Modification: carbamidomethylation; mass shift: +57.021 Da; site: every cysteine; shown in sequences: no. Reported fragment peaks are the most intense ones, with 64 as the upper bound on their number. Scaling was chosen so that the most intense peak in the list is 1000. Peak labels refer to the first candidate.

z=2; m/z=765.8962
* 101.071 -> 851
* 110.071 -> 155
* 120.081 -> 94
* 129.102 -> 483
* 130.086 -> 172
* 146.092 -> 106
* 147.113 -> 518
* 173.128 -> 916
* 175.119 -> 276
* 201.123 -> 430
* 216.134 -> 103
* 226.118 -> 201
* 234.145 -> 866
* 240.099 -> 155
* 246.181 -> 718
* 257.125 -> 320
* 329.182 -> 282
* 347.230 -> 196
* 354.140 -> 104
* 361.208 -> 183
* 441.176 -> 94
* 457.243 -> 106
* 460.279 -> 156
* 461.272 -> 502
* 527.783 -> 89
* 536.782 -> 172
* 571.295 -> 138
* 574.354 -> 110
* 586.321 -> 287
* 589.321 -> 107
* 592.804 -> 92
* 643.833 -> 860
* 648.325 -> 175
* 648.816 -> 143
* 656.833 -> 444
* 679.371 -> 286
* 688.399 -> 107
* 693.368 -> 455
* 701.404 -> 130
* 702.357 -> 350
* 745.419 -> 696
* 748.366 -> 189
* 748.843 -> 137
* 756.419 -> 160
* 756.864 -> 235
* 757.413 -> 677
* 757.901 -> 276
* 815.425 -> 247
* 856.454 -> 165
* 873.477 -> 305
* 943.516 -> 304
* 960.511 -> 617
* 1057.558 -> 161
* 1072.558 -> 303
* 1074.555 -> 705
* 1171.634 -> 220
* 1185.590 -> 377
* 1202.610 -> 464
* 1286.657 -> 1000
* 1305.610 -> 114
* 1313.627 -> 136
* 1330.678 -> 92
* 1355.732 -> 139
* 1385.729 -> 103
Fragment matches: 147.11 is y1+ | 234.15 is y2+ | 347.23 is y3+ | 461.27 is y4+ | 574.35 is y5+ | 688.40 is y6+ | 745.42 is y7+ | 873.48 is y8+ | 960.51 is y9+ | 1074.56 is y10+ | 1202.61 is y11+ | 1330.68 is y12+ | 201.12 is b2+ | 329.18 is b3+ | 457.24 is b4+ | 129.10 is y1-H2O+ | 130.09 is y1-NH3+ | 216.13 is y2-H2O+ | 856.45 is y8-NH3+ | 1185.59 is y11-NH3+ | 592.80 is y11-H2O++ | 656.83 is y12-H2O++ | 173.13 is a2+ | 257.13 is int. QQ | 101.07 is Q immonium
Matches:
- SLQQNSQGNINISK - very high, 99%
Calculated monoisotopic mass: 1529.7798 Da
Precursor mass error: -1.3 ppm
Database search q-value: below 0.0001
Measured neutral mass: 1529.778 Da
Order not shown by the fragments: S1-L2
Probably mixed in: SLSREELKEVDVK [z=2] - 246.18 is y2+ | 361.21 is y3+ | 460.28 is y4+ | 589.32 is y5+ | 815.43 is b7+ | 943.52 is b8+ | 1072.56 is b9+ | 1171.63 is b10+ | 1286.66 is b11+ | 1385.73 is b12+

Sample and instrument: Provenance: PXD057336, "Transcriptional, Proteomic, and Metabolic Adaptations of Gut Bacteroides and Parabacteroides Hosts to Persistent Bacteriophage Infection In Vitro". Proteolysis: trypsin. Instrument and fragmentation method: Orbitrap Exploris 480, HCD.